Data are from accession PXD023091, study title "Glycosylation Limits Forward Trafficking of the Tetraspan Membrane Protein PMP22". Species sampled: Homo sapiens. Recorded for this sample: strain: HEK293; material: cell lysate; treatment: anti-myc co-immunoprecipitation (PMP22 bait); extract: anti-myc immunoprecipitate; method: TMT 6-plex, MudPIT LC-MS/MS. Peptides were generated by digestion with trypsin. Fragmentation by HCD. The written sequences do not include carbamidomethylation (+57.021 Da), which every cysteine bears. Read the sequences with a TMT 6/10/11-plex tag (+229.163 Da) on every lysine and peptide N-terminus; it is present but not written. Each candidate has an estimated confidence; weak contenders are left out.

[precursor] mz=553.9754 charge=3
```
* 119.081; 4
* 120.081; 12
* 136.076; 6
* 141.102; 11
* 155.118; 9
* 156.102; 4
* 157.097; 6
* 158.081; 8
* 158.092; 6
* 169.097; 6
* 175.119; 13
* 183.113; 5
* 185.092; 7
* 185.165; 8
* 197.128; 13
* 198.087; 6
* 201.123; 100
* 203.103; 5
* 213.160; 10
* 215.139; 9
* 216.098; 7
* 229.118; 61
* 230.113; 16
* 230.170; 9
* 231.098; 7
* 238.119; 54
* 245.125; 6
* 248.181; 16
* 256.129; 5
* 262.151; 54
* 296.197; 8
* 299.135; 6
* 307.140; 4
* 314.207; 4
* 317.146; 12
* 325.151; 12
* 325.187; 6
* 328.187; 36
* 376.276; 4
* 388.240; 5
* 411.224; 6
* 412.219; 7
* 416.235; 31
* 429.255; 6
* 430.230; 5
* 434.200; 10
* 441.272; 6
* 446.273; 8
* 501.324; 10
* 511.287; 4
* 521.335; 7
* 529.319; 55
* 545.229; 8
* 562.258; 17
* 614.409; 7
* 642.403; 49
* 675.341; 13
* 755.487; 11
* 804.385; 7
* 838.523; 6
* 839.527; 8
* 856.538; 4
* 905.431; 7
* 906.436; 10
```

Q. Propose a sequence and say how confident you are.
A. GEILLTELQGDSR [99%]

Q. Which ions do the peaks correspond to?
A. 158.092 = y1-NH3+, 175.119 = y1+, 230.170 = cleaved tag, 245.125 = y2-NH3+, 262.151 = y2+, 388.240 = a2+, 416.235 = b2+, 434.200 = y4+, 501.324 = a3+, 529.319 = b3+, 545.229 = y5-NH3+, 562.258 = y5+, 614.409 = a4+, 642.403 = b4+, 675.341 = y6+, 755.487 = b5+, 804.385 = y7+, 838.523 = b6-H2O+, 856.538 = b6+, 905.431 = y8+

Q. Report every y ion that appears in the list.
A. y1, y2, y4, y5, y6, y7 and y8.

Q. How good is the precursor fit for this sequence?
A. The calculated m/z comes out at 553.9753, for an error of +0.1 ppm.